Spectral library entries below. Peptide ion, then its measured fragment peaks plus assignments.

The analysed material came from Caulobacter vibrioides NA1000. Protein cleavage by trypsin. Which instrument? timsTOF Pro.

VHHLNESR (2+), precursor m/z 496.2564
[220.109, 0.03]
[237.135, 0.09] (b2)
[239.139, 0.04]
[244.094, 0.05] (int. NE)
[245.124, 0.02] (y2-17)
[258.097, 0.02]
[262.151, 0.07] (y2)
[280.146, 0.02]
[286.621, 0.02]
[289.195, 0.02]
[313.149, 0.02]
[329.194, 0.01]
[330.175, 0.02]
[347.184, 0.02]
[356.161, 0.02]
[374.193, 0.12] (b3)
[378.152, 0.02]
[381.185, 0.02]
[405.204, 0.02]
[407.708, 0.03]
[409.205, 0.02] (b7^2+)
[422.168, 0.02]
[437.715, 0.01] (y7-18^2+)
[452.724, 0.02]
[453.210, 0.03]
[455.241, 0.06]
[465.192, 0.02]
[469.234, 0.02]
[470.195, 0.01]
[474.218, 0.02]
[475.243, 0.01]
[476.258, 0.02]
[481.248, 0.02]
[487.217, 0.02]
[487.252, 0.02] (precursor-18^2+)
[487.276, 0.04] (b4)
[488.207, 0.05] (y4-17)
[488.739, 0.03]
[505.237, 0.16] (y4)
[519.235, 0.02]
[520.188, 0.02]
[527.266, 0.01]
[573.301, 0.05]
[601.302, 0.01]
[614.248, 0.01]
[618.320, 0.35] (y5)
[632.317, 0.02]
[660.289, 0.02]
[688.312, 0.02]
[689.335, 0.02]
[695.352, 0.01]
[696.352, 0.05]
[721.317, 0.02]
[738.346, 0.08] (y6-17)
[755.308, 0.01]
[755.379, 1.00] (y6)
[755.420, 0.04]
[758.305, 0.02]
[762.357, 0.02]
[765.369, 0.01]
[780.323, 0.02]
[875.418, 0.01] (y7-17)
[892.439, 0.38] (y7)
[991.506, 0.32] (precursor)
Reliability: 99%

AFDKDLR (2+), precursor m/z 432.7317
[219.113, 0.03] (b2)
[223.152, 0.02]
[227.080, 0.01]
[244.125, 0.04]
[249.155, 0.01]
[251.168, 0.02]
[256.674, 0.01]
[263.102, 0.03] (int. FD)
[271.157, 0.02]
[271.173, 0.02] (y2-17)
[271.183, 0.01]
[288.201, 0.57] (y2)
[289.192, 0.02]
[342.122, 0.02]
[342.142, 0.02]
[357.216, 0.02]
[359.155, 0.07] (int. DKD)
[369.136, 0.02]
[386.203, 0.02] (y3-17)
[388.214, 0.01] (y6-18^2+)
[403.228, 0.24] (y3)
[403.281, 0.01]
[406.216, 0.02]
[407.196, 0.01]
[415.218, 0.02]
[423.256, 0.02]
[425.216, 0.01]
[435.241, 0.02]
[444.253, 0.03]
[454.231, 0.02]
[472.242, 0.02] (int. DKDL)
[472.289, 0.02]
[488.219, 0.02]
[490.235, 0.01]
[498.234, 0.01]
[499.334, 0.04]
[500.334, 0.05]
[506.220, 0.03] (int. FDKD)
[514.301, 0.04] (y4-17)
[525.264, 0.01]
[531.324, 0.41] (y4)
[531.350, 0.01]
[534.223, 0.01]
[541.304, 0.01]
[549.264, 0.01] (a5)
[570.345, 0.02]
[577.259, 0.07] (b5)
[579.256, 0.03]
[586.369, 0.04]
[587.352, 0.02]
[587.373, 0.08]
[604.347, 0.02]
[605.145, 0.01]
[619.304, 0.02]
[623.327, 0.02]
[628.347, 0.02] (y5-18)
[629.324, 0.07] (y5-17)
[646.348, 0.05]
[646.352, 1.00] (y5)
[656.331, 0.04]
[750.440, 0.03]
[793.423, 0.30] (y6)
[803.415, 0.04]
[864.457, 0.12] (precursor)
Reliability: 99%

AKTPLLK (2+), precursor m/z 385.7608
[242.121, 0.29]
[253.130, 0.33]
[258.143, 0.27]
[267.102, 0.37]
[267.837, 0.34]
[283.080, 0.41]
[283.170, 0.65]
[294.172, 0.22]
[294.182, 0.21]
[295.147, 0.31]
[304.163, 0.26]
[306.166, 0.31]
[307.642, 0.42]
[310.635, 0.24]
[312.195, 0.30]
[324.125, 0.30]
[336.228, 0.29]
[342.227, 0.31]
[342.693, 0.43]
[350.251, 0.21]
[355.089, 0.25]
[369.198, 0.29]
[373.282, 0.60] (y3)
[378.124, 0.22]
[381.198, 0.24]
[390.173, 0.25]
[391.125, 0.23]
[397.278, 0.32]
[398.200, 0.30]
[401.207, 0.32]
[401.220, 0.28]
[408.178, 0.21]
[418.273, 0.68]
[420.309, 0.28]
[425.285, 0.25]
[426.262, 0.21]
[443.219, 0.22]
[446.163, 0.46]
[450.231, 0.29]
[457.214, 0.23]
[457.230, 0.30]
[464.174, 0.43]
[466.115, 0.40]
[467.298, 0.21]
[470.336, 0.78] (y4)
[491.215, 1.00]
[493.322, 0.27] (b5-18)
[494.290, 0.35] (b5-17)
[509.352, 0.29]
[510.228, 0.21]
[519.264, 0.29]
[521.225, 0.22]
[527.357, 0.21]
[527.386, 0.21]
[528.237, 0.28]
[529.366, 0.27]
[549.253, 0.27]
[553.373, 0.55] (y5-18)
[571.384, 0.91] (y5)
[581.356, 0.23]
[587.243, 0.26]
[602.254, 0.22]
[603.250, 0.41]
[670.334, 0.41]
Reliability: 90%